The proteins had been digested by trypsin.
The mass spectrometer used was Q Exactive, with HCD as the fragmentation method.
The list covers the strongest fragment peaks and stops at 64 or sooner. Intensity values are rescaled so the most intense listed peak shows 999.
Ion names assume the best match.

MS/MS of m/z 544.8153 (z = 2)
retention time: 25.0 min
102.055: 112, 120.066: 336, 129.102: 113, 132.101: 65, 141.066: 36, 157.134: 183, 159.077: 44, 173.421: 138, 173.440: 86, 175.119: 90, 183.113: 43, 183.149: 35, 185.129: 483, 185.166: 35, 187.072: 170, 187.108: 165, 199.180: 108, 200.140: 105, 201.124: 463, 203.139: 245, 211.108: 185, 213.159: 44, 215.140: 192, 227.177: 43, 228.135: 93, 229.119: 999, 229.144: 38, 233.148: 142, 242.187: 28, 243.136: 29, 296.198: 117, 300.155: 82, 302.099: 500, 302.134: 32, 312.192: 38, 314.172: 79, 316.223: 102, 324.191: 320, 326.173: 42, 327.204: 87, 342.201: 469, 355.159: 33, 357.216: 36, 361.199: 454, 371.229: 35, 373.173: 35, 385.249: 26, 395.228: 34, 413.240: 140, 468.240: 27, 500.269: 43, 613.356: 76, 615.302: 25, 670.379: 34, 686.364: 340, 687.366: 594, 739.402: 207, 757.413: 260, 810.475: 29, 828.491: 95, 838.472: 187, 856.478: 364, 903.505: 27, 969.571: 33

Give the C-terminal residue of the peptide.
T = threonine.

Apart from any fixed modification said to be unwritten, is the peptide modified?
No modification to report.

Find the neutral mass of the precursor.
Computed: 1087.616 Da. Method: (m/z − 1.00728) × 2.

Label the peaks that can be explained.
[(120.066, "y1"), (233.148, "y2"), (242.187, "b2"), (371.229, "b3"), (500.269, "b4"), (613.356, "b5"), (670.379, "b6"), (757.413, "b7"), (856.478, "b8"), (969.571, "b9"), (102.055, "y1-H2O"), (215.140, "y2-H2O"), (739.402, "b7-H2O"), (838.472, "b8-H2O"), (300.155, "internal ELG"), (357.216, "internal LGSV")]

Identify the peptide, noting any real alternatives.
KLEELGSVLT
Estimated confidence: 99%

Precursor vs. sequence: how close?
With a calculated m/z of 544.8135, the error comes to +3.3 ppm.

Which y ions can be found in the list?
y1 and y2.

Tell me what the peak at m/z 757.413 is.
The identity of the m/z 757.413 peak is b7: the first 7 residues (KLEELGS), charge 1+.

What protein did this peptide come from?
Phosphoenolpyruvate carboxylase 3 (PPC3, Q84VW9), residues 75 to 84 (other genes whose proteins hold it: 3).